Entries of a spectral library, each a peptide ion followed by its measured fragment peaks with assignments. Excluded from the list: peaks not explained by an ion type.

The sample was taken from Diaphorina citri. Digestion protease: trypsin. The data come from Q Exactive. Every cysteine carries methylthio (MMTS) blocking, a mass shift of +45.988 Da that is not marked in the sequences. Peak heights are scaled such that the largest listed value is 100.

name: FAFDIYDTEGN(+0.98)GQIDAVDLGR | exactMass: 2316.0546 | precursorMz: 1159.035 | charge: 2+
m/z  Abund  Annotation
175.118  18  y1
191.118  30  a2
201.123  11  internal DI-CO
219.113  51  b2
229.118  11  internal DI
232.140  31  y2
249.159  5  internal IY-CO
263.102  19  internal FD
277.155  5  internal IY
300.155  12  internal IDA
334.140  31  internal AFD
345.224  100  y3
366.180  12  b3
376.188  21  internal FDI
392.181  7  internal DIY
443.225  6  y4-NH3
447.225  28  internal AFDI
460.252  60  y4
481.208  84  b4
559.324  16  y5
566.296  33  a5
594.294  23  b5
630.357  72  y6
745.387  41  y7
757.348  6  b6
858.469  23  y8
986.525  11  y9
1043.548  69  y10
1215.597  74  y12
1326.629  8  y13-H2O
1327.613  9  y13-NH3
1344.641  29  y13
1345.642  31  y13 iso1
1428.669  5  y14-NH3
1445.695  34  y14
1446.688  44  y14 iso1
1542.716  6  y15-H2O
1543.709  6  y15-H2O iso1
1560.721  46  y15
1561.723  51  y15 iso1
1706.767  7  y16-NH3
1723.768  47  y16
1724.777  77  y16 iso1
P(correct): 98%

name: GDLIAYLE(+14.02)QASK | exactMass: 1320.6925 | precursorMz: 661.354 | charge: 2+
m/z  Abund  Annotation
101.071  14  imm. Q
129.102  42  y1-H2O
130.086  9  y1-NH3
136.075  73  imm. Y
147.112  15  y1
173.055  11  b2
234.145  14  y2
258.145  15  a3
286.139  100  b3
305.181  19  y3
343.160  9  internal E(+14.02)QA
348.191  20  internal IAY
371.229  10  a4
399.223  8  b4
415.229  7  y4-H2O
416.212  13  y4-NH3
433.238  18  y4
576.301  20  y5
689.383  25  y6
852.443  39  y7
923.480  56  y8
924.486  60  y8 iso1
1036.565  9  y9
1037.563  10  y9 iso1
P(correct): 90%

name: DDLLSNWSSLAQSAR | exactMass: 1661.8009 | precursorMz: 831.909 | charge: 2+
m/z  Abund  Annotation
159.092  49  imm. W
175.119  59  y1
231.061  49  b2
316.151  24  a3
333.187  24  y3
344.145  100  b3
457.230  24  b4
461.248  25  y4
532.284  42  y5
645.364  12  y6
732.401  43  y7
819.429  92  y8
1005.515  31  y9
1119.560  21  y10
1189.560  13  y11-NH3
1206.586  36  y11
1319.671  11  y12
1320.678  16  y12 iso1
P(correct): 99%

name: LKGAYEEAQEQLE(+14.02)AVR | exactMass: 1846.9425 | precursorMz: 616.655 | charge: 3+
m/z  Abund  Annotation
129.066  14  internal GA
136.075  23  imm. Y
175.119  55  y1
240.097  15  internal QE-H2O
258.107  21  internal QE
274.186  15  y2
293.111  14  internal YE
345.224  38  y3
488.283  82  y4
601.368  100  y5
712.392  28  y6-NH3
729.426  56  y6
791.395  20  b7
858.467  46  y7
862.431  26  b8
P(correct): 90%

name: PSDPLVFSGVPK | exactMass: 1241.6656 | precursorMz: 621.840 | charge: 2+
m/z  Abund  Annotation
86.097  55  imm. L/I
129.102  36  y1-H2O
130.086  12  y1-NH3
147.113  28  y1
157.097  31  a2
183.149  13  internal PL-CO
185.092  25  b2
211.144  13  internal PL
226.155  20  y2-H2O
244.165  100  y2
282.108  33  b3-H2O
300.119  56  b3
310.212  17  internal PLV
326.170  13  internal DPL
487.287  19  y5
510.251  14  b5
634.356  27  y6
846.505  12  y8
943.565  32  y9
1058.578  15  y10
1145.618  17  y11
P(correct): 99%

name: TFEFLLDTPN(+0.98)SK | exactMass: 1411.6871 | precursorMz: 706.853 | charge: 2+
m/z  Abund  Annotation
102.055  8  imm. E
120.081  50  imm. F
129.102  27  y1-H2O
130.086  6  y1-NH3
147.113  15  y1
213.087  5  internal PN(+0.98)
221.128  100  a2
227.175  7  internal LL
231.112  6  b2-H2O
234.145  25  y2
249.124  37  b2
277.117  13  internal FE
349.170  8  y3
378.165  18  b3
446.224  35  y4
547.272  11  y5
662.299  10  y6
775.381  17  y7
888.474  10  y8
1035.527  10  y9
1164.577  11  y10
P(correct): 99%